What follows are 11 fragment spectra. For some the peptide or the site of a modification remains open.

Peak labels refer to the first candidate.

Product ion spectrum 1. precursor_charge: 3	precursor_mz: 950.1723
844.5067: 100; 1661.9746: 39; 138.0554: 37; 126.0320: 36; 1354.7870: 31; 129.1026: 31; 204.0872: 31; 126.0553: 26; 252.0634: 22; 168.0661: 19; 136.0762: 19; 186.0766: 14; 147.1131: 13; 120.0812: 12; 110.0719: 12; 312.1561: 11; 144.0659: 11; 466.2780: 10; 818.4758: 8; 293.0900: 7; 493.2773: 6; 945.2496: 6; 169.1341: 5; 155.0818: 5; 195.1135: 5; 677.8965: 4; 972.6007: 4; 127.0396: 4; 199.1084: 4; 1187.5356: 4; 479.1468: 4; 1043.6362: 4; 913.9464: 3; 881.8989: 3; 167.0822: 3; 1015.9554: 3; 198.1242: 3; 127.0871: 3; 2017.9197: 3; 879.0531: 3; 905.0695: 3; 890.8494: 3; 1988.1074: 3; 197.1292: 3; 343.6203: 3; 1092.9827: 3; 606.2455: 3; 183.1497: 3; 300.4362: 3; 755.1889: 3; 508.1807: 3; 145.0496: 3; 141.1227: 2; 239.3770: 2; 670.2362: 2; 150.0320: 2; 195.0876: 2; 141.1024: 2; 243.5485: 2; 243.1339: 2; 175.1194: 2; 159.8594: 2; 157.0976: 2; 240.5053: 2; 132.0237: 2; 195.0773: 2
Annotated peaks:
  175.1194 y1
  198.1242 b2-H3PO4
  312.1561 int(PVD)
  466.2780 y4
  508.1807 b4
  677.8965 y13 2+
  844.5067 y8
  972.6007 y9
  1043.6362 y10
  1187.5356 b11
  1354.7870 y13
  1661.9746 y16
Shortlist:
1. KS(ph)PDPDSLGPLPPLPVDAKPPALPPPR (prob. 0.85)
2. KSPDPDS(ph)LGPLPPLPVDAKPPALPPPR (prob. 0.05)
Modified residues: phosphorylation on S2 | Matched intensity: 34%

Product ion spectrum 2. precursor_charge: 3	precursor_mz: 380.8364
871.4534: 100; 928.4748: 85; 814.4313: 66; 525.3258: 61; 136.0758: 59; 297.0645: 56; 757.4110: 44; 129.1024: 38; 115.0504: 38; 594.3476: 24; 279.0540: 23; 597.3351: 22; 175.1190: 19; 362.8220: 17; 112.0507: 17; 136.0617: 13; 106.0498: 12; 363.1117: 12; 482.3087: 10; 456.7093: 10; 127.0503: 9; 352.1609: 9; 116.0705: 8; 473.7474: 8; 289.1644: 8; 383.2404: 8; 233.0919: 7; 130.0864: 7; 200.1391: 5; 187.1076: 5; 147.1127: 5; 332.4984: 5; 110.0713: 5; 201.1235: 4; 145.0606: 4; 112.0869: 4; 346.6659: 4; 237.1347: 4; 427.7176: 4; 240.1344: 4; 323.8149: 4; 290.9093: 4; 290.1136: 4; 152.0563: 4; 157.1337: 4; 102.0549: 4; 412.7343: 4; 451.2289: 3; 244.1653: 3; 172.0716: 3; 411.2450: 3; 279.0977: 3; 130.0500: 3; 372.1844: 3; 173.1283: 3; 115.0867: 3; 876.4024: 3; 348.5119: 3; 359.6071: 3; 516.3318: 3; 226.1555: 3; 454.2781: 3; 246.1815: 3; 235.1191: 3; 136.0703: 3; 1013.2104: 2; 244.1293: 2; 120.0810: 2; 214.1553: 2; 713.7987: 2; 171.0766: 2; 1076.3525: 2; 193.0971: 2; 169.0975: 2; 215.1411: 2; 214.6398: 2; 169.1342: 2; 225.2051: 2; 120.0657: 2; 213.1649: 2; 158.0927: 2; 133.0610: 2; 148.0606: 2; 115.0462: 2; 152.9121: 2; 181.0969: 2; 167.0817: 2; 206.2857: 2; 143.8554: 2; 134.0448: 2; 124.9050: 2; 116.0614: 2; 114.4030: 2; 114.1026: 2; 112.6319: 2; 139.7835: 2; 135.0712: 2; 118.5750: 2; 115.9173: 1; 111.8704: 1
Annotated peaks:
  112.0869 imm. R-NH3
  115.0504 b2
  136.0758 imm. Y
  158.0927 y1-NH3
  172.0716 b3
  175.1190 y1
  214.6398 y3 2+
  323.8149 y8 3+
  346.6659 y5 2+
  411.2450 y3-NH3
  456.7093 y7 2+
  525.3258 y4
  594.3476 y5-H3PO4
  757.4110 y6-H3PO4
  814.4313 y7-H3PO4
  871.4534 y8-H3PO4
  928.4748 y9-H3PO4
Shortlist:
1. GGGGGYS(ph)PPRR (prob. 0.99)
Modified residues: phosphorylation on S7 | Matched intensity: 53%

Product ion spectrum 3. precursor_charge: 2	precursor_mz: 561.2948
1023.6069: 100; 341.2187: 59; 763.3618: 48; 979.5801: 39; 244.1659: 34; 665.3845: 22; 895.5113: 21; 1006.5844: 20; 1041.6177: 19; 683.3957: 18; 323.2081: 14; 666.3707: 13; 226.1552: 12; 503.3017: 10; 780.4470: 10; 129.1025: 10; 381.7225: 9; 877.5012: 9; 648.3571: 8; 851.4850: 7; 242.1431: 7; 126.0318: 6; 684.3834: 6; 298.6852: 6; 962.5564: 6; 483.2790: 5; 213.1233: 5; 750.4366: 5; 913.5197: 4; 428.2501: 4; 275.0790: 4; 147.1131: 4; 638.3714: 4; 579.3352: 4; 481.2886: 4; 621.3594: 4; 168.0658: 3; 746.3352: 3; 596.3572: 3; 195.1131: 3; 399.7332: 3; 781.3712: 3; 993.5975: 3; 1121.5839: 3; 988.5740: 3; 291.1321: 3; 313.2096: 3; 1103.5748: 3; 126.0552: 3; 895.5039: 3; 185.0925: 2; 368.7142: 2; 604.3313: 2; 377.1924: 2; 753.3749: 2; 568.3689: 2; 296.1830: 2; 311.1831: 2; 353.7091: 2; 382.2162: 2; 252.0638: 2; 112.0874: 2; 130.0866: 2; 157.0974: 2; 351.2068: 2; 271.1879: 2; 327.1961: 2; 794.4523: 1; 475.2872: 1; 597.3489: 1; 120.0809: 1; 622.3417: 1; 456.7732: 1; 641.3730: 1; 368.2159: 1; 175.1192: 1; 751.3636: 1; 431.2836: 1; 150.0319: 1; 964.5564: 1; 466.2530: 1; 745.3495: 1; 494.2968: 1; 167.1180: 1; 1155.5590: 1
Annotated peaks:
  112.0874 imm. R-NH3
  129.1025 y1-H2O
  130.0866 y1-NH3
  147.1131 y1
  226.1552 y2-H2O
  242.1431 b4-H3PO4 2+
  244.1659 y2
  291.1321 b4 2+
  296.1830 b2-NH3
  298.6852 b5-H3PO4 2+
  313.2096 b2
  323.2081 y3-H2O
  341.2187 y3
  428.2501 y4
  483.2790 b4-H3PO4
  596.3572 b5-H3PO4
  683.3957 b6-H3PO4
  753.3749 a6
  763.3618 b6-H2O
  780.4470 b7-H3PO4
  781.3712 b6
  877.5012 b8-H3PO4
  1121.5839 precursor
Shortlist:
1. RRTS(ph)LSPPK (prob. 0.85)
2. RRT(ph)SLSPPK (prob. 0.15)
Modified residues: phosphorylation on S4 | Matched intensity: 40% | Protein: FERM domain-containing protein (A0A913XEA2) | Residues: 302-310

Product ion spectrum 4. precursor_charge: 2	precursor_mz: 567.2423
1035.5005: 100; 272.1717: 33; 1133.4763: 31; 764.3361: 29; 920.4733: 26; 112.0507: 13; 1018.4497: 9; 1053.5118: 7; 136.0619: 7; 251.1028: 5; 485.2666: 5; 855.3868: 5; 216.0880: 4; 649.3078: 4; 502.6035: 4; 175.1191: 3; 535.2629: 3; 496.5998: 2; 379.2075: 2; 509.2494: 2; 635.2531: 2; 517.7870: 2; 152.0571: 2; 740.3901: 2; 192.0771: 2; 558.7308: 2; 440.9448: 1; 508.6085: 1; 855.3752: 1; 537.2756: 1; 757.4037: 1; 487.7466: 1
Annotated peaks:
  175.1191 y1
  251.1028 a2
  272.1717 y2
  379.2075 y6-H3PO4 2+
  558.7308 precursor-NH3 2+
  757.4037 y6-H3PO4
  764.3361 b6-H3PO4
  855.3868 y6
  920.4733 y7-H3PO4
  1018.4497 y7
  1133.4763 precursor
Shortlist:
1. DYPRYS(ph)PR (prob. 0.98)
Modified residues: phosphorylation on S6 | Matched intensity: 47%

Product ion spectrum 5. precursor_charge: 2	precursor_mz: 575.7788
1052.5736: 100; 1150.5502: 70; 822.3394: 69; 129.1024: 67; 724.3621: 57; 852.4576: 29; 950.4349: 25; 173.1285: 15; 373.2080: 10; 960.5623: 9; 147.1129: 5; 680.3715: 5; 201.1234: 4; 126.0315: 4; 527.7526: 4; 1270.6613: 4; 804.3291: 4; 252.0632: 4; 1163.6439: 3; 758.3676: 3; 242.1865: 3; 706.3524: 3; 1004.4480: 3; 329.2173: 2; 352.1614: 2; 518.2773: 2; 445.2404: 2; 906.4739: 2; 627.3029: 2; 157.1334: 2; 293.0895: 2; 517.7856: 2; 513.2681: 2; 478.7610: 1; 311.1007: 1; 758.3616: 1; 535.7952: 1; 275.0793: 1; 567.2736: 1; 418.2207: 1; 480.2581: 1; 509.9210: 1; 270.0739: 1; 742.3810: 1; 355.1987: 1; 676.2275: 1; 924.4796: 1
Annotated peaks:
  129.1024 y1-H2O
  147.1129 y1
  173.1285 a2
  201.1234 b2
  329.2173 b3
  724.3621 y7-H3PO4
  804.3291 y7-H2O
  822.3394 y7
  852.4576 y8-H3PO4
  906.4739 b9-H3PO4
  950.4349 y8
  1004.4480 b9
  1150.5502 precursor
Shortlist:
1. TVKPPEANS(ph)K (prob. 0.90)
Modified residues: phosphorylation on S9 | Matched intensity: 66%

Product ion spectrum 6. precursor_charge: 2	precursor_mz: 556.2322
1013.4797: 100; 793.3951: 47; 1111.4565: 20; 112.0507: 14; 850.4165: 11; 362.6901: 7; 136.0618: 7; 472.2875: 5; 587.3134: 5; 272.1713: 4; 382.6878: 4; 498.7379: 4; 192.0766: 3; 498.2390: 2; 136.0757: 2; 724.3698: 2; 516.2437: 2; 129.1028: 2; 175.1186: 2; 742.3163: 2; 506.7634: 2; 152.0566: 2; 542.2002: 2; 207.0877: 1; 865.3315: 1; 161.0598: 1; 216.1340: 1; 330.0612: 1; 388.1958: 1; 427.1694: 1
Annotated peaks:
  136.0757 imm. Y
  175.1186 y1
  272.1713 y2
  362.6901 y6 2+
  427.1694 b4-H3PO4
  472.2875 y4
  542.2002 b5-H3PO4
  587.3134 y5
  724.3698 y6
  742.3163 b7-H3PO4
  793.3951 y7-H3PO4
  850.4165 y8-H3PO4
  1111.4565 precursor
Shortlist:
1. YGS(ph)HDSLPR (prob. 0.99)
Modified residues: phosphorylation on S3 | Matched intensity: 42% | Protein: G-protein coupled receptors family 1 profile domain-containing protein (A0A913X7H3) | Residues: 452-460

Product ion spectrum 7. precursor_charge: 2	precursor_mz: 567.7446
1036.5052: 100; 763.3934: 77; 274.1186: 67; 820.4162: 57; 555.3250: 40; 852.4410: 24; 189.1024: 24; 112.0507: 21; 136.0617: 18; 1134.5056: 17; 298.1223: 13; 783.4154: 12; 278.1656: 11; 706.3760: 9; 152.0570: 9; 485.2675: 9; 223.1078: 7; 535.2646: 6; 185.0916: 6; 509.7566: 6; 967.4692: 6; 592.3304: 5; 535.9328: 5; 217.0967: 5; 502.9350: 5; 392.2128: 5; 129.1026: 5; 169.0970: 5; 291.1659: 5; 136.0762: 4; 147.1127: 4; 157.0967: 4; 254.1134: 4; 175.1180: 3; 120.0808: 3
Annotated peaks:
  120.0808 imm. F
  129.1026 y1-H2O
  147.1127 y1
  217.0967 b2-H3PO4
  274.1186 b3-H3PO4
  291.1659 y3
  392.2128 y4
  592.3304 y6
  706.3760 y8
  763.3934 y9
  820.4162 y10
Shortlist:
1. S(ph)FGGGGLSTGSK (prob. 0.99)
Modified residues: phosphorylation on S1 | Matched intensity: 40% | Protein: RRM domain-containing protein (A0A913XAA8) | Residues: 84-95

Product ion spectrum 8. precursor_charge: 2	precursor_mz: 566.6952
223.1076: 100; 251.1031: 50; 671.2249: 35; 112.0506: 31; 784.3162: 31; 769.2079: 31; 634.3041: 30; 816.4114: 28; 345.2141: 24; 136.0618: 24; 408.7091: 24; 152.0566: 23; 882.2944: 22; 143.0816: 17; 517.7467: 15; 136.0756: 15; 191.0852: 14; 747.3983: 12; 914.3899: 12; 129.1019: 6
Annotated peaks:
  136.0756 imm. Y
  223.1076 a2
  251.1031 b2
  671.2249 y6-H3PO4
  769.2079 y6
  784.3162 y7-H3PO4
  882.2944 y7
Shortlist:
1. SYLTDDS(ph)DH (prob. 0.75)
2. SYLT(ph)DDSDH (prob. 0.15)

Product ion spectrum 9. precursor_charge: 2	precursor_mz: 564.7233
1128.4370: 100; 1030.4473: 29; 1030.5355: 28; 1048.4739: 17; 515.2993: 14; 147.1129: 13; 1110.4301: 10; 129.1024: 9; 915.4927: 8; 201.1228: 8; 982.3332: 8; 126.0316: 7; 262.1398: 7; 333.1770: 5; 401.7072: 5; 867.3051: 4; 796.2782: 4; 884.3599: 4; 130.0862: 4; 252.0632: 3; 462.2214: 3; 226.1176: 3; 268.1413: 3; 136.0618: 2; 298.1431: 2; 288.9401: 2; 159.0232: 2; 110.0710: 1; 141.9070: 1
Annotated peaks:
  129.1024 y1-H2O
  130.0862 y1-NH3
  147.1129 y1
  262.1398 y2
  268.1413 b2
  333.1770 y3
  462.2214 y4
  796.2782 b6
  867.3051 b7
  884.3599 b8-H3PO4
  982.3332 b8
  1128.4370 precursor
Shortlist:
1. (pyro)-QRS(ph)MTEADK (prob. 0.80)
2. (pyro)-QRSMT(ph)EADK (prob. 0.15)

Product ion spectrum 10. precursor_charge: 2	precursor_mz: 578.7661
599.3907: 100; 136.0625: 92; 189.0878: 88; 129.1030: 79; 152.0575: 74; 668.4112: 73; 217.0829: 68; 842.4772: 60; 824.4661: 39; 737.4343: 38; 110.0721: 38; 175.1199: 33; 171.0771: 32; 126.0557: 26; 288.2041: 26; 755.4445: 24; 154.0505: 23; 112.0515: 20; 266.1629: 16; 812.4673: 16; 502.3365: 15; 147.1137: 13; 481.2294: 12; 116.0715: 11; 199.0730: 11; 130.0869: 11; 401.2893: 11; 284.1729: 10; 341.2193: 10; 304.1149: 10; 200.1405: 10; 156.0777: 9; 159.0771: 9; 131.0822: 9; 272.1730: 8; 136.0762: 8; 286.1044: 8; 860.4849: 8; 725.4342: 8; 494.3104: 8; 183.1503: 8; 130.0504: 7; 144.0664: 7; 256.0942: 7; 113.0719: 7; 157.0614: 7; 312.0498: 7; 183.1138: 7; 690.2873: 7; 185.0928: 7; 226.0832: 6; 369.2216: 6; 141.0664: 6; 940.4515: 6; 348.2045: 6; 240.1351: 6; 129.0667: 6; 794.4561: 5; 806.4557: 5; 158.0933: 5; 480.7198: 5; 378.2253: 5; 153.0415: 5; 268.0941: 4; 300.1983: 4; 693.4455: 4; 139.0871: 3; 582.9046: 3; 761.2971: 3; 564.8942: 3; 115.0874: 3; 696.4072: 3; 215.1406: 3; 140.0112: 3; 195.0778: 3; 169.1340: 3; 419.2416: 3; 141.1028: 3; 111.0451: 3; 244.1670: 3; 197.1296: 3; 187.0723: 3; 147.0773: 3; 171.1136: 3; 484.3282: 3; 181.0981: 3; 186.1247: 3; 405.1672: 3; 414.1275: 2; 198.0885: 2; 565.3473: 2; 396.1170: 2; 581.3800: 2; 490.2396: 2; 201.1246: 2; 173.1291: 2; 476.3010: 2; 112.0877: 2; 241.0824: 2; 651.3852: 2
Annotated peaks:
  112.0877 imm. R-NH3
  158.0933 y1-NH3
  175.1199 y1
  189.0878 a2
  199.0730 b2-H2O
  217.0829 b2
  286.1044 b3-H2O
  288.2041 y2
  300.1983 y5 2+
  304.1149 b3
  378.2253 y7-H3PO4 2+
  401.2893 y3
  484.3282 y4-H2O
  502.3365 y4
  581.3800 y5-H2O
  599.3907 y5
  668.4112 y6-H3PO4
  755.4445 y7-H3PO4
  842.4772 y8-H3PO4
  940.4515 y8
Shortlist:
1. SESSS(ph)PTIIR (prob. 0.98)
Modified residues: phosphorylation on S5 | Matched intensity: 39% | Protein: non-specific protein-tyrosine kinase (A0A913XDT8) | Residues: 445-454

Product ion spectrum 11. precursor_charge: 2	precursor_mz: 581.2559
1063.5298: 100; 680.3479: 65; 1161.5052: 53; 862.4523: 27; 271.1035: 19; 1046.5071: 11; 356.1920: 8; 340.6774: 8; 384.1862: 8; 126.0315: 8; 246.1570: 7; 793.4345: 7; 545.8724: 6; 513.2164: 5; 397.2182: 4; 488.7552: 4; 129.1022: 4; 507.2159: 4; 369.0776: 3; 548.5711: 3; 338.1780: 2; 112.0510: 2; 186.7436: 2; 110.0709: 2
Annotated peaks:
  110.0709 imm. H
  246.1570 y2
  271.1035 b3-H3PO4
  340.6774 y6 2+
  369.0776 b3
  384.1862 b4-H3PO4
  397.2182 y7 2+
  488.7552 y9-H3PO4 2+
  680.3479 y6
  793.4345 y7
  862.4523 y8-H3PO4
  1161.5052 precursor
Shortlist:
1. SNS(ph)LPAHEAR (prob. 0.90)
2. S(ph)NSLPAHEAR (prob. 0.05)
Modified residues: phosphorylation on S3 | Matched intensity: 57%

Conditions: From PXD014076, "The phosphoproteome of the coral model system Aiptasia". Sample origin: Exaiptasia diaphana. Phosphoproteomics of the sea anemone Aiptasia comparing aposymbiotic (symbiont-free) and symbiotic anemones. The digesting enzyme was trypsin. The software merged each recognised isotope cluster into one peak at charge 1.